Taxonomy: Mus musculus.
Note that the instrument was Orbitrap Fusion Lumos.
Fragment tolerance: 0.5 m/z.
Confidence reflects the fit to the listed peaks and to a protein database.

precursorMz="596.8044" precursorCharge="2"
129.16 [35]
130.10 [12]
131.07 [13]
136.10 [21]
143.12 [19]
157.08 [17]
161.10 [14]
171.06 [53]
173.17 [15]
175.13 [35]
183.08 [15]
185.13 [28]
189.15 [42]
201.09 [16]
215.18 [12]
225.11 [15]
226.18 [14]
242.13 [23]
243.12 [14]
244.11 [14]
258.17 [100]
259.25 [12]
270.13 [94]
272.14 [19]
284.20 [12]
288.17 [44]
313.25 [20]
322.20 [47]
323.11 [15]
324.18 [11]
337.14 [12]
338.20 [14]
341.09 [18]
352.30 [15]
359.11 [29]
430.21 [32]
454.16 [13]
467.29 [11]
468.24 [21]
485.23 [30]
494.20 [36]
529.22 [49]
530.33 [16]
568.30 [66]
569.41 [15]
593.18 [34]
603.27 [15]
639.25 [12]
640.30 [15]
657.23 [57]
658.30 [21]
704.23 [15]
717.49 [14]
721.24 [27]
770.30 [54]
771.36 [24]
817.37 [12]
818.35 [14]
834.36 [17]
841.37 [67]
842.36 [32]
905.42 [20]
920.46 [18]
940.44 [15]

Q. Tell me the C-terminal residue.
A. Arginine, written R.

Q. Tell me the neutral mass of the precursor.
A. Taking the proton mass 1.00728 off the m/z and then multiplying by 2 gives 1191.594 Da.

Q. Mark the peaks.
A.
175.13: y1 +R
322.20: y2 +M(+15.99)
494.20: y4 +GD
593.18: y5 +V
721.24: y6 +Q
834.36: y7 +L
905.42: y8 +A
189.15: b2 +ST
288.17: b3 +V
359.11: b4 +A
157.08: y1-H2O
817.37: y7-NH3
171.06: b2-H2O
270.13: b3-H2O
341.09: b4-H2O
161.10: a2

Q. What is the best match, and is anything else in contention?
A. STVALQVGDM(+15.99)R (confidence 99%)

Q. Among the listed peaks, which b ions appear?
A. b2, b3 and b4.

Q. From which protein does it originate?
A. Nicolin-1 (Nicn1, Q9CQM0), residues 12 to 22.

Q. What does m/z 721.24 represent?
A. m/z 721.24 is assigned as y6, that is, the last 6 residues (QVGDMR), charge 1+.

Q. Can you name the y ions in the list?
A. y1, y2, y4, y5, y6, y7 and y8.